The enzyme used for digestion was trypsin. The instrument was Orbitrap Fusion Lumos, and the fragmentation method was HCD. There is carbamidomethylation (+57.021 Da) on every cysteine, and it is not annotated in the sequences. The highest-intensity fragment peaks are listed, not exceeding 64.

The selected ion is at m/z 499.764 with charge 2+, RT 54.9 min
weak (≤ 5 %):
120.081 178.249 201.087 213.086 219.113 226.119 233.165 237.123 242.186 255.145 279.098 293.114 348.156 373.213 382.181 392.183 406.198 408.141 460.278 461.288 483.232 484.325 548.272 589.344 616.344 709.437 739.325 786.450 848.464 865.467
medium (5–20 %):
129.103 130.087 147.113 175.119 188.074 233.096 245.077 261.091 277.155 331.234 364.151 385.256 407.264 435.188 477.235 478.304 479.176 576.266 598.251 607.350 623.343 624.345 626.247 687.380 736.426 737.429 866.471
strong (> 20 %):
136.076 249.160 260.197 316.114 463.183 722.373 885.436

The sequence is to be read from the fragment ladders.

Neutral mass 997.513 Da (precursor m/z 499.764, 2+).

y ions in order from the C-terminus, measured from water plus a proton (19.018):
y1 147.113: +128.095 = K
y2 260.197: +113.084 = L/I
y3 407.264: +147.067 = F
y4 478.304: +71.040 = A
y5 607.350: +129.046 = E
y6 722.373: +115.023 = D
y7 885.436: +163.063 = Y
Gap from the last y ion to MH+: 113.08 = L/I

b series, N-terminal residue first, counted from a proton (1.007):
b2 277.155: +276.148 = a gap that could be L/I + Y
b3 392.183: +115.028 = D
b ion 739.325: +347.142 = a gap that this step does not resolve
Subtract the last b ion from the whole peptide (MH+, less water): 241.19 = a gap that could be K + L/I

For the matched peptide, LYDEAFIK, the calculated mass is 997.512 Da. The mass differences alone cannot distinguish L from I.

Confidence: 99%
Assignments:
- 147.113: y1
- 260.197: y2
- 407.264: y3
- 478.304: y4
- 607.350: y5
- 722.373: y6
- 885.436: y7
- 277.155: b2
- 392.183: b3
- 739.325: b6
- 129.103: y1-H2O
- 130.087: y1-NH3
- 242.186: y2-H2O
- 249.160: a2
- 201.087: int. EA
- 219.113: int. AF
- 245.077: int. DE
- 279.098: int. YD
- 316.114: int. DEA
- 348.156: int. EAF
- 408.141: int. YDE
- 463.183: int. DEAF
- 479.176: int. YDEA
- 120.081: imm F
- 136.076: imm Y
Likely co-fragmented peptide: MELYEAIK, charge 2, m/z 498.76; its peaks: b2 261.091, y3 331.234, y4 460.278, y5 623.343, y6 736.426, y7 865.467